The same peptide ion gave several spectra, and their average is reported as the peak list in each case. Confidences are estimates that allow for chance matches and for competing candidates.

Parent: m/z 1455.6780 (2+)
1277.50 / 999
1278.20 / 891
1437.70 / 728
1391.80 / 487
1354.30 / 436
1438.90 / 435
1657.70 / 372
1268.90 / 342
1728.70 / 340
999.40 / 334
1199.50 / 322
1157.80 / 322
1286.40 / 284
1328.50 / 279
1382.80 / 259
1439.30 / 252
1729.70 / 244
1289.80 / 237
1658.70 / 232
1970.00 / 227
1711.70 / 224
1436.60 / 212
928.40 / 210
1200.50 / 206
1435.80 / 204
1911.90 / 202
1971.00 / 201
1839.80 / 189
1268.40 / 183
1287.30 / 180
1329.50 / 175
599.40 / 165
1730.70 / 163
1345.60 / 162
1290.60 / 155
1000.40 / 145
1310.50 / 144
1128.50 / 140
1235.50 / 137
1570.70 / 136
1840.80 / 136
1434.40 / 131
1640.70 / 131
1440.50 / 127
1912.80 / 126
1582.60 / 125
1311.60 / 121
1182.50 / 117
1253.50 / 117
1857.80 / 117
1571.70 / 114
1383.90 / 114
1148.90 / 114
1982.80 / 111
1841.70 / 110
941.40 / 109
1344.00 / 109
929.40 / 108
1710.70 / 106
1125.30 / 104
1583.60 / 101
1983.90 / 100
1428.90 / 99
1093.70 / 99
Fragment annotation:
y_8+ 928.40
y_9+ +A 999.40
y_10+ +E 1128.50
y_11+ +A 1199.50
y_12+ +E 1328.50
y_14+ +LE 1570.70
y_15+ +S 1657.70
y_16+ +A 1728.70
y_18+ +LQ 1970.00
y_20++ +SE 1093.70
y_21++ +K 1157.80
b_8+ 941.40
b_10+ +LQ 1182.50
b_11+ +A 1253.50
b_14+ +SLE 1582.60
b_15+ +E 1711.70
b_17+ +AE 1911.90
b_18+ +A 1982.80
b_24++ 1354.30
b_25++ +G 1382.80
y_12-H2O+ 1310.50
y_15-NH3+ 1640.70
y_16-H2O+ 1710.70
y_17-NH3+ 1839.80
b_11-H2O+ 1235.50
b_13-NH3+ 1436.60
y_8+ isotope 929.40
y_9+ isotope 1000.40
y_11+ isotope 1200.50
y_12-H2O+ isotope 1311.60
y_12+ isotope 1329.50
y_14+ isotope 1571.70
b_14+ isotope 1583.60
y_15+ isotope 1658.70
y_16+ isotope 1729.70
y_17-NH3+ isotope 1840.80
b_17+ isotope 1912.80
y_18+ isotope 1971.00
b_18+ isotope 1983.90
Putative peptide: Q[Gln->pyro-Glu]IDQEKSELQASLEEAEASLEHEEGK (confident)
Mods: cyclisation to pyroglutamate on Q1
Chemical formula: C121H192N32O51
Calculated mass: 2909.3414 Da
Intensity explained: 52%
Source protein: Myosin-4 (Myh4, Q29RW1)
Taxon: Rattus norvegicus

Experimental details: Source organism: Rattus norvegicus. MS/MS fragmentation: CID. The fragment scans are low resolution (about ±0.5 m/z).